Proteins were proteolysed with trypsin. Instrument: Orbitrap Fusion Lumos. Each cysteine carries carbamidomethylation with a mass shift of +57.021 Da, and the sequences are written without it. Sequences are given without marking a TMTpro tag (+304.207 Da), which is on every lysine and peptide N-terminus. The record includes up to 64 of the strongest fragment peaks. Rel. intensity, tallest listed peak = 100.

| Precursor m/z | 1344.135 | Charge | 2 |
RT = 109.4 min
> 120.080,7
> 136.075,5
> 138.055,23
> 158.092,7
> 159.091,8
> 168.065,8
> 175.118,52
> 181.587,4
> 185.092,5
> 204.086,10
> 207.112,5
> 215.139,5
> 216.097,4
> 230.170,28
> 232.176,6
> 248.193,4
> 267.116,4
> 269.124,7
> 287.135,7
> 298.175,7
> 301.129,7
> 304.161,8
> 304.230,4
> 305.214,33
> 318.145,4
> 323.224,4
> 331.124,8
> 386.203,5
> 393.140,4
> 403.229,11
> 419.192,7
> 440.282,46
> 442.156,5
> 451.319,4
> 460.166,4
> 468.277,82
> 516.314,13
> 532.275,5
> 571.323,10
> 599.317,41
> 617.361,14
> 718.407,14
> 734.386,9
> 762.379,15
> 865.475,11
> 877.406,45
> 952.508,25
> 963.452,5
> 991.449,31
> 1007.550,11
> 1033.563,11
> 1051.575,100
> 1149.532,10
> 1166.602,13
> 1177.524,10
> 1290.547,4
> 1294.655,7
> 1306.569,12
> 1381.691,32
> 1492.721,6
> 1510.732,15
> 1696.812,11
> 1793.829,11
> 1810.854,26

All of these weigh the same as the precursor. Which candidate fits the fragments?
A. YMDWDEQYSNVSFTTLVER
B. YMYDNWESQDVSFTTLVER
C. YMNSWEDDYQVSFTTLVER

It's B: YMYDNWESQDVSFTTLVER.

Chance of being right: 0.99
Matched peaks:
- 120.080: immonium F
- 136.075: immonium Y
- 158.092: y1-NH3
- 159.091: immonium W
- 175.118: y1
- 215.139: internal-TL
- 216.097: internal-SQ
- 287.135: y2-NH3
- 301.129: internal-NW
- 304.161: y2
- 305.214: whole tag
- 331.124: internal-SQD
- 386.203: y3-NH3
- 393.140: internal-YDN
- 403.229: y3
- 440.282: a1
- 460.166: internal-ESQD
- 468.277: b1
- 516.314: y4
- 571.323: a2
- 599.317: b2
- 617.361: y5
- 718.407: y6
- 734.386: a3
- 762.379: b3
- 865.475: y7
- 877.406: b4
- 952.508: y8
- 963.452: y16²⁺
- 991.449: b5
- 1033.563: y9-H2O
- 1051.575: y9
- 1149.532: a6
- 1166.602: y10
- 1177.524: b6
- 1294.655: y11
- 1306.569: b7
- 1381.691: y12
- 1492.721: y13-H2O
- 1510.732: y13
- 1696.812: y14
- 1793.829: y15-NH3
- 1810.854: y15